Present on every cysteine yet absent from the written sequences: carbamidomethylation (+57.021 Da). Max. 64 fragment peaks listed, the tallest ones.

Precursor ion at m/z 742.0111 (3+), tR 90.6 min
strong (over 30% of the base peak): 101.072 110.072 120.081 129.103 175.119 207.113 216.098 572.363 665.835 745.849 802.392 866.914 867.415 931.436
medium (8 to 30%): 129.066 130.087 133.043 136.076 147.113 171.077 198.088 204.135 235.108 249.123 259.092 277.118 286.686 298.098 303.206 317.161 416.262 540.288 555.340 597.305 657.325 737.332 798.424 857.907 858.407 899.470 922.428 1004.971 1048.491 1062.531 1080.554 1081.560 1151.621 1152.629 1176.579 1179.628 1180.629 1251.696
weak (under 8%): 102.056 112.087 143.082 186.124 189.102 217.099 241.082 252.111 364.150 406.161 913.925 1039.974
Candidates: {"GASFEELCHNYTQDRLQR": 0.99}
Modifications: only the fixed ones | Formula: C93H142N30O32S | Calculated monoisotopic mass: 2223.0127 Da | Precursor mass error: -0.6 ppm | Intensity explained: 83% | From protein: Unconventional myosin-XVIIIa (MYO18A, Q92614) | Residues: 804-821 | Observed mass: 2223.011 Da
Ion assignments:
ion	m/z
a2	101.072
imm. E	102.056
imm. H	110.072
imm. R-NH3	112.087
imm. F	120.081
b2	129.066
imm. C(cam)	133.043
imm. Y	136.076
y1	175.119
b3-H2O	198.088
int SF-CO	207.113
b3	216.098
int SF-H2O	217.099
int SF	235.108
int EE-H2O	241.082
int FE-CO	249.123
int HN	252.111
int EE	259.092
int FE	277.118
y4 2+	286.686
int CH	298.098
int SFE	364.150
int FEE	406.161
y3	416.262
y8 2+	540.288
y4-NH3	555.340
y4	572.363
y9 2+	597.305
y10-NH3 2+	657.325
y10 2+	665.835
y11-NH3 2+	737.332
y11 2+	745.849
y6-NH3	798.424
y12 2+	802.392
y13-H2O 2+	857.907
y13-NH3 2+	858.407
y13 2+	866.914
y13 2+ iso1	867.415
y7-NH3	899.470
y14-H2O 2+	922.428
y14 2+	931.436
y15 2+	1004.971
y16-NH3 2+	1039.974
y16 2+	1048.491
y8-NH3	1062.531
y9-NH3	1176.579

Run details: Derived from Homo sapiens. Recorded for this sample: material: peripheral blood mononuclear cells; treatment: untreated control; extract: cytoplasmic proteins; method: LC-MS/MS, Q Exactive. The proteins had been digested by trypsin. Fragmentation: HCD.